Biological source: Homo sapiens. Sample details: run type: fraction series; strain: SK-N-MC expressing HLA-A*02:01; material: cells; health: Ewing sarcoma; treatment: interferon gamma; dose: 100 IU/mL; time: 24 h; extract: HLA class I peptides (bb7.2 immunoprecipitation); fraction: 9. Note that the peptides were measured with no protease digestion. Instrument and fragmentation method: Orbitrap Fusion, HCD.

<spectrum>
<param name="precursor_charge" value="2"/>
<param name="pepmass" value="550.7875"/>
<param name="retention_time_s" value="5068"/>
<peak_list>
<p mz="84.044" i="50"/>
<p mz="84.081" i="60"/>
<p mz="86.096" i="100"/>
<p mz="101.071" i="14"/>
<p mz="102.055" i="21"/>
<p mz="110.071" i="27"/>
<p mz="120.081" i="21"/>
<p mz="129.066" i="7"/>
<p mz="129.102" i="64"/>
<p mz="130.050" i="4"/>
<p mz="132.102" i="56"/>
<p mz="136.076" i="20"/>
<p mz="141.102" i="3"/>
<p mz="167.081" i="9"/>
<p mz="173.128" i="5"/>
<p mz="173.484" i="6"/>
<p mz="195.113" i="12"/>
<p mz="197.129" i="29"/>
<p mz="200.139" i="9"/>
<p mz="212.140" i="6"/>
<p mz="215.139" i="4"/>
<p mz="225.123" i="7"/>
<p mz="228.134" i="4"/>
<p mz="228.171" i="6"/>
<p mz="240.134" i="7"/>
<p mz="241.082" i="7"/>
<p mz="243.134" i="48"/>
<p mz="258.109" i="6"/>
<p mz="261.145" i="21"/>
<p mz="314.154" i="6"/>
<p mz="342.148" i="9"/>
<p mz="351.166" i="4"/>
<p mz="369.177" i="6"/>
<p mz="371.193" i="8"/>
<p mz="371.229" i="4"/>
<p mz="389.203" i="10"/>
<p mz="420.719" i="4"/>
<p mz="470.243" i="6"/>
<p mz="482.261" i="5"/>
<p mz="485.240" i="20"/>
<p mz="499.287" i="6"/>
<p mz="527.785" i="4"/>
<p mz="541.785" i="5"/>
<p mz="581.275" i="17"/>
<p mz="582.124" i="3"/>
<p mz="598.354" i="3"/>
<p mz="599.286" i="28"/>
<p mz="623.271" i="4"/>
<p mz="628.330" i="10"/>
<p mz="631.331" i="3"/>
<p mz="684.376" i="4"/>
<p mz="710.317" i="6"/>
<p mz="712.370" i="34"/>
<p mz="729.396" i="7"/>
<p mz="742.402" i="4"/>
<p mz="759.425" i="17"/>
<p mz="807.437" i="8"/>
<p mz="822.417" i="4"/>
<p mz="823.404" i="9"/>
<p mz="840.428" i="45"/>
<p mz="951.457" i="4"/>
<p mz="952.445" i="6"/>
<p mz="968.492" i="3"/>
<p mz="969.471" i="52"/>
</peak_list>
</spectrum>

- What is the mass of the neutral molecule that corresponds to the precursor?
  1099.560 Da = 2 × (m/z − 1.00728).

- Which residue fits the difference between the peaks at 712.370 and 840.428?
  Observed 128.058, residue mass 128.059, matched to glutamine (Q).

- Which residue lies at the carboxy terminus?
  Leucine or isoleucine, L/I.

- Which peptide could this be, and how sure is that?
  {"(pyro)-QMVKELQEI": "99%"}

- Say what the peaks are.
  a1 (84.044) | immonium K-NH3 (84.081) | immonium L/I (86.096) | immonium Q (101.071) | immonium E (102.055) | y1 (132.102) | int(VK) (228.171) | y2-H2O (243.134) | int(QE) (258.109) | y2 (261.145) | a3 (314.154) | b3 (342.148) | y3-H2O (371.193) | int(KEL) (371.229) | y3 (389.203) | b7^2+ (420.719) | b4 (470.243) | b8^2+ (485.240) | int(KELQ) (499.287) | precursor-H2O^2+ (541.785) | b5-H2O (581.275) | b5 (599.286) | y5 (631.331) | a6 (684.376) | b6 (712.370) | y6-NH3 (742.402) | y6 (759.425) | b7-H2O (822.417) | b7-NH3 (823.404) | b7 (840.428) | b8-H2O (951.457) | b8-NH3 (952.445) | b8 (969.471)

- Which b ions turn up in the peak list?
  b3, b4, b5, b6, b7 and b8.

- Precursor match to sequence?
  That is an error of +1.9 ppm, since the calculated m/z is 550.7864.

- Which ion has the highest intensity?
  The signal at m/z 86.096 is annotated immonium L/I: the immonium ion of leucine or isoleucine.